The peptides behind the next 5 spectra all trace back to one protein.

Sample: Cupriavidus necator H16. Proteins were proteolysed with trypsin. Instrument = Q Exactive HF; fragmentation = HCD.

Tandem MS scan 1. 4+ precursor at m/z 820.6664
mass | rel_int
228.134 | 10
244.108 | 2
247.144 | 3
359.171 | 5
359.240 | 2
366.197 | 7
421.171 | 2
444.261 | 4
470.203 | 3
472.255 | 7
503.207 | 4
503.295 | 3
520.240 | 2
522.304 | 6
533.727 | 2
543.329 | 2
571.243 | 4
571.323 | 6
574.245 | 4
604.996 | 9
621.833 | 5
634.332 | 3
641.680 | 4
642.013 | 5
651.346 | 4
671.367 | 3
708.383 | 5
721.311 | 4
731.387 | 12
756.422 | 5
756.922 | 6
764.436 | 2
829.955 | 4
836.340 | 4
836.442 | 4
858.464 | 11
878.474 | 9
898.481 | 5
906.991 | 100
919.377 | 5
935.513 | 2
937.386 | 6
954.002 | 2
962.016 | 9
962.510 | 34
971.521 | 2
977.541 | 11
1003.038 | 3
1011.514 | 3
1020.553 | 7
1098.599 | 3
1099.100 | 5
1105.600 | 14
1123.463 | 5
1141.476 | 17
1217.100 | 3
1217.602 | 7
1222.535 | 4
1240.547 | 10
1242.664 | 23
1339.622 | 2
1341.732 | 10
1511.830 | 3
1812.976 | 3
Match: WGMQAFDTFGVVQPGFGIVHQVNLEYLAR [99%]
Fragment matches: 228.134 is internal-VQ | 244.108 is b2 | 359.171 is internal-PGFG | 359.240 is y3 | 421.171 is internal-DTFG | 472.255 is internal-PGFGI | 503.207 is b4 | 520.240 is internal-NLEY | 522.304 is y4 | 571.323 is internal-PGFGIV | 574.245 is b5 | 604.996 is y16 3+ | 621.833 is y10 2+ | 651.346 is y5 | 671.367 is y11 2+ | 721.311 is b6 | 756.422 is y13 2+ | 756.922 is y13 2+ iso1 | 764.436 is y6 | 829.955 is y14 2+ | 836.340 is b7 | 858.464 is y15 2+ | 878.474 is y7 | 898.481 is y16-NH3 2+ | 906.991 is y16 2+ | 919.377 is b8-H2O | 937.386 is b8 | 962.016 is y17-H2O 2+ | 962.510 is y17-NH3 2+ | 977.541 is y8 | 1020.553 is y18 2+ | 1098.599 is y20 2+ | 1099.100 is y20 2+ iso1 | 1105.600 is y9 | 1123.463 is b10-H2O | 1141.476 is b10 | 1222.535 is b11-H2O | 1240.547 is b11 | 1242.664 is y10 | 1339.622 is b12 | 1341.732 is y11 | 1511.830 is y13 | 1812.976 is y16

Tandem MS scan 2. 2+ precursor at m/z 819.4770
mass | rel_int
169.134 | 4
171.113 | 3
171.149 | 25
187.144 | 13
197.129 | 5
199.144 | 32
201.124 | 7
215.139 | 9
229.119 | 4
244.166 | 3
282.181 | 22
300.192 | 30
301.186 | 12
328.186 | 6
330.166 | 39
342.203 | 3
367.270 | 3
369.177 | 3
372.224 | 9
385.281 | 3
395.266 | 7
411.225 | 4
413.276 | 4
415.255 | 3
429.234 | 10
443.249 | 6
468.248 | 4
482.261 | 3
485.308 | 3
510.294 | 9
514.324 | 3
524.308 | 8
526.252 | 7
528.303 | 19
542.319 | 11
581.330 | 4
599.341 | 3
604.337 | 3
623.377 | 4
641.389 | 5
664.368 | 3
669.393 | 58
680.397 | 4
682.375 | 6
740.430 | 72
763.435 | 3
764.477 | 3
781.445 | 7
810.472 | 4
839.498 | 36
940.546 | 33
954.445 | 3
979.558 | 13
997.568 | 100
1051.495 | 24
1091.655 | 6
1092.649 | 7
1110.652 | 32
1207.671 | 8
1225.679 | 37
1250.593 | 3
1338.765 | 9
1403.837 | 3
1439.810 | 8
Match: VVTLDLGTVAPSLAGPK [99%]
Fragment matches: 171.113 is internal-LG | 171.149 is a2 | 187.144 is internal-TL-CO | 197.129 is internal-TL-H2O | 199.144 is b2 | 201.124 is internal-VT | 215.139 is internal-TL | 229.119 is internal-LD | 244.166 is y2 | 282.181 is b3-H2O | 300.192 is b3 | 301.186 is y3 | 330.166 is internal-TLD | 342.203 is internal-LDL | 372.224 is y4 | 385.281 is a4 | 395.266 is b4-H2O | 413.276 is b4 | 429.234 is internal-VTLD | 443.249 is internal-TLDL | 485.308 is y5 | 510.294 is b5-H2O | 528.303 is b5 | 604.337 is y13-H2O 2+ | 623.377 is b6-H2O | 641.389 is b6 | 669.393 is y7 | 680.397 is b7-H2O | 740.430 is y8 | 781.445 is b8-H2O | 810.472 is precursor-H2O 2+ | 839.498 is y9 | 940.546 is y10 | 979.558 is y11-H2O | 997.568 is y11 | 1092.649 is y12-H2O | 1110.652 is y12 | 1207.671 is y13-H2O | 1225.679 is y13 | 1338.765 is y14 | 1439.810 is y15

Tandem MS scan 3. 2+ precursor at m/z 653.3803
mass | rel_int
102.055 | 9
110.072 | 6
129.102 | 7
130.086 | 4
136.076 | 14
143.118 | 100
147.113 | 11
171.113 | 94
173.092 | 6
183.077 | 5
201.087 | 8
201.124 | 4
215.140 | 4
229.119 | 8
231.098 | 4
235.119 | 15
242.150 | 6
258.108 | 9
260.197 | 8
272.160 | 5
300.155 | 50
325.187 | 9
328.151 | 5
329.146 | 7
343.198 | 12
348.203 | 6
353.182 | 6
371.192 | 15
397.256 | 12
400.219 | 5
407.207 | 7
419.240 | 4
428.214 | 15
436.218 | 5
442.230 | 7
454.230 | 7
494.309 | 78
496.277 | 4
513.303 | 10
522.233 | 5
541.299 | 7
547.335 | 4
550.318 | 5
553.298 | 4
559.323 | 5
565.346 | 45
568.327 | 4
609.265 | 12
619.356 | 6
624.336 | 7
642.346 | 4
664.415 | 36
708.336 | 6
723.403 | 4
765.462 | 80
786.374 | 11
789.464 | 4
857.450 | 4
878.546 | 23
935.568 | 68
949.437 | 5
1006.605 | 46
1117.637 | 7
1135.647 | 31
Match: AVEAGLTVAPHIK [99%]
Fragment matches: 102.055 is E immonium | 110.072 is H immonium | 129.102 is y1-H2O | 130.086 is y1-NH3 | 143.118 is a2 | 147.113 is y1 | 171.113 is b2 | 173.092 is internal-EA-CO | 183.077 is internal-EA-H2O | 201.087 is internal-EA | 201.124 is internal-TV | 215.140 is internal-LT | 229.119 is internal-VE | 235.119 is internal-PH | 242.150 is internal-AGL | 258.108 is internal-EAG | 260.197 is y2 | 272.160 is a3 | 300.155 is b3 | 343.198 is a4 | 348.203 is internal-PHI | 353.182 is b4-H2O | 371.192 is b4 | 397.256 is y3 | 400.219 is a5 | 419.240 is internal-APHI | 428.214 is b5 | 494.309 is y4 | 513.303 is a6 | 541.299 is b6 | 559.323 is y11-H2O 2+ | 565.346 is y5 | 568.327 is y11 2+ | 624.336 is b7-H2O | 642.346 is b7 | 664.415 is y6 | 723.403 is b8-H2O | 765.462 is y7 | 878.546 is y8 | 935.568 is y9 | 1006.605 is y10 | 1117.637 is y11-H2O | 1135.647 is y11

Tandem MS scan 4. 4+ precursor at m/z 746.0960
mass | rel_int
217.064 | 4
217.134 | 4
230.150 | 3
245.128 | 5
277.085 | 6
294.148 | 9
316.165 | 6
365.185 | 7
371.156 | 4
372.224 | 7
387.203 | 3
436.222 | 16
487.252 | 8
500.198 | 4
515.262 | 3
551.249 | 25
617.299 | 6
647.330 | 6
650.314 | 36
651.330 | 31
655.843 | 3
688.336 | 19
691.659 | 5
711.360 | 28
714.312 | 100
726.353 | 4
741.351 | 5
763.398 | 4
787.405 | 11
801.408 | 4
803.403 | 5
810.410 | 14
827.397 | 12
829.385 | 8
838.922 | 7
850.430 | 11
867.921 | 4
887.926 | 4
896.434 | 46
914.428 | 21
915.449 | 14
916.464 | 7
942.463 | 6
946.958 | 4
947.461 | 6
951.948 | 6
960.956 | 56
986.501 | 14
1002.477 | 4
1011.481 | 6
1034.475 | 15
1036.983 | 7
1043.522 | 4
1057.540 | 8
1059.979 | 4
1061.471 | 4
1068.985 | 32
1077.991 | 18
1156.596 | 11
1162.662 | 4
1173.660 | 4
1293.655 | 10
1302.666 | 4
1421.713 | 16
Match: ADGSRVEGGITLHQPTGDEM[+15.9949]SIYDAAM[+15.9949]K [99%]
Fragment matches: 230.150 is y2-CH4SO | 277.085 is internal-EM[+15.9949] | 294.148 is y2 | 365.185 is y3 | 371.156 is internal-PTGD | 372.224 is y4-CH4SO | 436.222 is y4 | 487.252 is y5-CH4SO | 500.198 is internal-PTGDE | 551.249 is y5 | 647.330 is b13 2+ | 650.314 is y6-CH4SO | 711.360 is b14 2+ | 714.312 is y6 | 763.398 is y7-CH4SO | 801.408 is b16-H2O 2+ | 810.410 is b16 2+ | 827.397 is y7 | 829.385 is b9 | 838.922 is b17 2+ | 850.430 is y8-CH4SO | 887.926 is b18-NH3 2+ | 896.434 is b18 2+ | 914.428 is y8 | 942.463 is b10 | 951.948 is b19-H2O 2+ | 960.956 is b19 2+ | 1034.475 is b20 2+ | 1061.471 is y9 | 1068.985 is b21-H2O 2+ | 1077.991 is b21 2+ | 1156.596 is b12 | 1293.655 is b13 | 1421.713 is b14
Likely also present: STPFAAQVAAENAGR [z=2] - 617.299 is y6 | 688.336 is y7 | 787.405 is y8 | 986.501 is y10 | 1057.540 is y11

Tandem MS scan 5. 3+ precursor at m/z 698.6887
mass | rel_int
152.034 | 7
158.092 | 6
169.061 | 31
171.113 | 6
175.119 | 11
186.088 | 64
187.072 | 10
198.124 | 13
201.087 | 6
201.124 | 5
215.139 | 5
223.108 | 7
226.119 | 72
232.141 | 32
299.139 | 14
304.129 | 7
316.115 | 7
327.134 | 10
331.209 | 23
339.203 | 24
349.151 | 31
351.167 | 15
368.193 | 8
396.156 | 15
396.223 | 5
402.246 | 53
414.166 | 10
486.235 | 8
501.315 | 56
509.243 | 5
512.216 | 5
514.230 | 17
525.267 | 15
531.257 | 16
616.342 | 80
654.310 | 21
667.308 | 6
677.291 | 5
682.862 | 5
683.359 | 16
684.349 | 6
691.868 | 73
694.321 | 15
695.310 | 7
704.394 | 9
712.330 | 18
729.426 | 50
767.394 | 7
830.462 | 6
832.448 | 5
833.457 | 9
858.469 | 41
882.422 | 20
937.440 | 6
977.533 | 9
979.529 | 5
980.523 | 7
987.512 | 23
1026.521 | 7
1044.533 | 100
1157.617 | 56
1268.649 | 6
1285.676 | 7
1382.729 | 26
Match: GQYYSLPQLGEELDVAVGR [99%]
Fragment matches: 158.092 is a2 | 169.061 is b2-NH3 | 171.113 is internal-LG | 175.119 is y1 | 186.088 is b2 | 187.072 is internal-GE | 198.124 is internal-PQ-CO | 201.124 is internal-SL | 226.119 is internal-PQ | 232.141 is y2 | 299.139 is internal-YY-CO | 316.115 is internal-GEE | 327.134 is internal-YY | 331.209 is y3 | 339.203 is internal-LPQ | 349.151 is b3 | 396.156 is internal-YYS-H2O | 396.223 is internal-PQLG | 402.246 is y4 | 414.166 is internal-YYS | 501.315 is y5 | 512.216 is b4 | 525.267 is internal-PQLGE | 616.342 is y6 | 654.310 is internal-PQLGEE | 682.862 is y13-H2O 2+ | 683.359 is y13-NH3 2+ | 691.868 is y13 2+ | 694.321 is b6-H2O | 695.310 is b6-NH3 | 712.330 is b6 | 729.426 is y7 | 858.469 is y8 | 937.440 is b8 | 987.512 is y9 | 1026.521 is y10-H2O | 1044.533 is y10 | 1157.617 is y11 | 1268.649 is y12-NH3 | 1285.676 is y12 | 1382.729 is y13

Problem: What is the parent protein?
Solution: Aconitate hydratase (acnA, Q0K8F1).

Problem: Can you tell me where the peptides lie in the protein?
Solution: GQYYSLPQLGEELDVAVGR (20-38), WGMQAFDTFGVVQPGFGIVHQVNLEYLAR (163-191), VVTLDLGTVAPSLAGPK (360-376), AVEAGLTVAPHIK (455-467), ADGSRVEGGITLHQPTGDEMSIYDAAMK (737-764).

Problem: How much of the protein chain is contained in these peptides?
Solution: 12% of the protein: 106 of 901 residues.